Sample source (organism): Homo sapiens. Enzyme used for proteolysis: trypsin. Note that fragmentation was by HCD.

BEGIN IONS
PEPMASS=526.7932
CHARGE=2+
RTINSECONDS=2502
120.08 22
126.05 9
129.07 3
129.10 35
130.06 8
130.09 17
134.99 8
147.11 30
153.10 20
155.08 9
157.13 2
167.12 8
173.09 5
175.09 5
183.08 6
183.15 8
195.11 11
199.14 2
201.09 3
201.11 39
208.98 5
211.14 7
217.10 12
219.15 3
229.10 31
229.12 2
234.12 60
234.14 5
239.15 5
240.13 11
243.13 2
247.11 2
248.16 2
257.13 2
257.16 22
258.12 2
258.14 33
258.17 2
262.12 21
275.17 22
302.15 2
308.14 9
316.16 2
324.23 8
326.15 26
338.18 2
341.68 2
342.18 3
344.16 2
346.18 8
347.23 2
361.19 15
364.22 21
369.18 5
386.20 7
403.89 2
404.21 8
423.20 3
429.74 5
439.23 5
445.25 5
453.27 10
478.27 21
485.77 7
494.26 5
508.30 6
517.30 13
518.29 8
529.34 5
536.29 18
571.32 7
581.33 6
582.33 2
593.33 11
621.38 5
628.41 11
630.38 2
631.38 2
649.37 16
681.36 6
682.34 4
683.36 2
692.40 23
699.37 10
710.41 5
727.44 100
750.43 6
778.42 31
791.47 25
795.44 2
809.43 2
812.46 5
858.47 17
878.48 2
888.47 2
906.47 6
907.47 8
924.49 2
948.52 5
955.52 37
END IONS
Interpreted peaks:
147.11	y1
275.17	y2
404.21	y3
517.30	y4
630.38	y5
727.44	y6
364.22	y6++
858.47	y7
429.74	y7++
955.52	y8
478.27	y8++
195.11	b2
326.15	b3
423.20	b4
536.29	b5
649.37	b6
778.42	b7
906.47	b8
129.10	y1-H2O
130.09	y1-NH3
257.16	y2-H2O
258.14	y2-NH3
386.20	y3-H2O
710.41	y6-NH3
308.14	b3-H2O
888.47	b8-H2O
167.12	a2
508.30	a5
621.38	a6
750.43	a7
878.48	a8
183.15	int. PI-CO
201.11	int. PM-CO
211.14	int. PI
229.10	int. PM
243.13	int. LE
324.23	int. PIL
342.18	int. MPI
439.23	int. PMPI
453.27	int. PILE
581.33	int. PILEQ
681.36	int. PMPILE
Suggested sequence: PPMPILEQK
Confidence in the match: high, 99%
Calculated monoisotopic mass: 1051.5736 Da; Precursor mass error: -1.7 ppm; Intensity explained: 61%; Bond coverage: 8 of 8; Taxon: Homo sapiens; Neutral mass: 1051.572 Da